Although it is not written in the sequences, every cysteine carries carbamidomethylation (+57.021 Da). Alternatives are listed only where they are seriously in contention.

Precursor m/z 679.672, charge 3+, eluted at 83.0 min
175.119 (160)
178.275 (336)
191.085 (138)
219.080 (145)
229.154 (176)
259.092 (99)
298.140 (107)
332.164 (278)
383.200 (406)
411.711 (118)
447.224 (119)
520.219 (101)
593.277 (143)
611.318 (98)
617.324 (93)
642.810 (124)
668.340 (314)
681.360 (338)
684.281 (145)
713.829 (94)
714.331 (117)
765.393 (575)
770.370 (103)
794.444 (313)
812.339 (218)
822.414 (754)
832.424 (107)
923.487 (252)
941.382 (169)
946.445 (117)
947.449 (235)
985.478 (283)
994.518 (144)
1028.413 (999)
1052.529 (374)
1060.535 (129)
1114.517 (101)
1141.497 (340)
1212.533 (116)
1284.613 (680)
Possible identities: {"KEYFLLEEYGPGFW(diox)VK": 0.90}
Mods: dioxidation on W14; Chemical formula: C100H137N19O27; Theoretical neutral mass: 2035.9931 Da; Protein: DNA replication regulator SLD3 (SLD3, P53135); Residues: 57-72; Neutral mass: 2035.994 Da
Fragment annotation:
- y4, 611.32
- y5, 668.34
- y6, 765.39
- y6++, 383.20
- y7, 822.41
- y7++, 411.71
- y8, 985.48
- y9, 1114.52
- b5, 681.36
- b6, 794.44
- b7, 923.49
- b8, 1052.53
- y2-NH3, 229.15
- y3-NH3, 447.22
- y15-NH3++, 946.45
- internal EE, 259.09
- internal PGFW(diox), 520.22

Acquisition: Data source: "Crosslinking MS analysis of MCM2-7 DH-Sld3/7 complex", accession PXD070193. Sample origin: Saccharomyces cerevisiae. Sample details: run type: fraction series; material: purified MCM2-7 double hexamer-Sld3/Sld7 protein complex; treatment: BS3 crosslinking; dose: 5 mM BS3; extract: tryptic peptides, size exclusion enriched crosslinked peptides; fraction: SEC fraction 9. Digested with trypsin. Recorded on Orbitrap Fusion Lumos.